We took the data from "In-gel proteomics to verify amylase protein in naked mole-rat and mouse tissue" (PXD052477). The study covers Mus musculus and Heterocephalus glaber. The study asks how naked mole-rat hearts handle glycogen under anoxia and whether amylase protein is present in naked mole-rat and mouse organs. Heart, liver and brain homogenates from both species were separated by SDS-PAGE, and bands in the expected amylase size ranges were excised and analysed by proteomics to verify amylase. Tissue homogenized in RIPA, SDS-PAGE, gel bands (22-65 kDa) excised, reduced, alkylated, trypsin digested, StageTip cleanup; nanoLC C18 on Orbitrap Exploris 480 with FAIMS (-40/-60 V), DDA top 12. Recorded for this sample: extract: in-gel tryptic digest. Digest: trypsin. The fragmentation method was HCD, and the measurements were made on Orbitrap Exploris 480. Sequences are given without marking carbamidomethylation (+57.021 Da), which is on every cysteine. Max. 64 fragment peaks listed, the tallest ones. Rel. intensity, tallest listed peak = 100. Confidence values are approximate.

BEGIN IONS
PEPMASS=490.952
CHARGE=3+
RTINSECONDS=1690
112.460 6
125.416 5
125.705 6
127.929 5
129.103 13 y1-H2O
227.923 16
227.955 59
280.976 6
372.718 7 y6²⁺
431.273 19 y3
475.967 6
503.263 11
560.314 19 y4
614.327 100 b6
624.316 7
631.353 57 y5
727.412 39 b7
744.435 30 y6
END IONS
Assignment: RALASDILAEQRK
Probability correct: 90%
Competing matches: none found
PTMs: none
Chemical formula: C62H111N21O20
Theoretical neutral mass: 1469.8314 Da
Matched intensity: 69%
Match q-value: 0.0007
Neutral mass: 1469.834 Da